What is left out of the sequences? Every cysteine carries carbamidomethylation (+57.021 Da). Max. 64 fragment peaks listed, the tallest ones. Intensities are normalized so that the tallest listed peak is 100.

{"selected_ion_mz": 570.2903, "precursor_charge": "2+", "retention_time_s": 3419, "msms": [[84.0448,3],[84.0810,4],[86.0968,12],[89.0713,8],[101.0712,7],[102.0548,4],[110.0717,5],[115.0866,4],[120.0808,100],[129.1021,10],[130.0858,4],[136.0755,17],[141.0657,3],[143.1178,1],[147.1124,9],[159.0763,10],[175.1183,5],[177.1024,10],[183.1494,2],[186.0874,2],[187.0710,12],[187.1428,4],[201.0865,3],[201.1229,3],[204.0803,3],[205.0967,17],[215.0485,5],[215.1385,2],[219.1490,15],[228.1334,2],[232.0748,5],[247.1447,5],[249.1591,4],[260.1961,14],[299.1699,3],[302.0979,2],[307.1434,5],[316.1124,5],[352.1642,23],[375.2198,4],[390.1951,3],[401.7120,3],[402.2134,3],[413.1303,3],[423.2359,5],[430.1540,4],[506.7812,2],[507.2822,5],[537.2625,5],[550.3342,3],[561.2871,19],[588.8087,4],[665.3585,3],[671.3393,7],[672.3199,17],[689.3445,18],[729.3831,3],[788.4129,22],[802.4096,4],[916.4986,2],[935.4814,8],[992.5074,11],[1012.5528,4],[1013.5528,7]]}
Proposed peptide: FGFVQGEDLK 99%
Mods: none | Chemical formula: C53H78N12O16 | Monoisotopic mass: 1138.5659 Da | Precursor mass error: +0.2 ppm | Intensity explained: 72% | From protein: Apolipophorins (100120378, A0A7M7G5E8) | Species: Nasonia vitripennis | Order taken from the database: G6-E7
Interpreted peaks:
147.1124 y1 +K
260.1961 y2 +L
375.2198 y3 +D
561.2871 y5 +GE
689.3445 y6 +Q
788.4129 y7 +V
935.4814 y8 +F
992.5074 y9 +G
205.0967 b2 +FG
352.1642 b3 +F
129.1021 y1-H2O
130.0858 y1-NH3
671.3393 y6-H2O
672.3199 y6-NH3
177.1024 a2
159.0763 int GE-CO
186.0874 int QG
187.0710 int GE
219.1490 int FV-CO
228.1334 int VQ
247.1447 int FV
302.0979 int GED
430.1540 int QGED
84.0448 immonium E-H2O
84.0810 immonium K-NH3
86.0968 immonium L/I
101.0712 immonium Q
102.0548 immonium E
120.0808 immonium F

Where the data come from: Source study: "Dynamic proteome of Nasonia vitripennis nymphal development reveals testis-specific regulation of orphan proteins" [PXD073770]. Material from Nasonia vitripennis was analysed. The digesting enzyme was trypsin. Tandem mass spectra were obtained on Q Exactive HF.